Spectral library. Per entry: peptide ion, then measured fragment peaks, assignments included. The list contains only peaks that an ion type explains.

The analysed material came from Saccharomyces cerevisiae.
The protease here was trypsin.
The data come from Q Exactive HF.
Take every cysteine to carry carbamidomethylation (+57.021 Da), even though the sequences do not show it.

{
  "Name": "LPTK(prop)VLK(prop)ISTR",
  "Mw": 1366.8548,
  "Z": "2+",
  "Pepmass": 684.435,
  "peaks": [[171.113, 96, "internal-PT-CO"], [175.119, 131, "y1"], [183.150, 161, "a2"], [199.108, 74, "internal-PT"], [211.144, 108, "b2"], [268.165, 34, "internal-TK(prop)-H2O"], [276.169, 43, "y2"], [284.197, 29, "a3"], [286.176, 106, "internal-TK(prop)"], [298.212, 14, "internal-LK(prop)"], [312.191, 38, "b3"], [346.222, 11, "b6-NH3^2"], [363.201, 95, "y3"], [365.218, 190, "internal-PTK(prop)-H2O"], [383.227, 148, "internal-PTK(prop)"], [385.243, 36, "internal-TK(prop)V"], [397.281, 28, "internal-K(prop)VL"], [476.284, 193, "y4"], [482.297, 67, "internal-PTK(prop)V"], [496.314, 77, "b4"], [528.840, 14, "y8^2"], [567.382, 14, "a5"], [595.381, 60, "b5"], [627.890, 214, "y10^2"], [660.405, 201, "y5"], [773.488, 929, "y6"], [872.557, 1000, "y7"], [1056.676, 430, "y8"], [1157.726, 725, "y9"], [1254.771, 85, "y10"]]
}
P(correct): 90%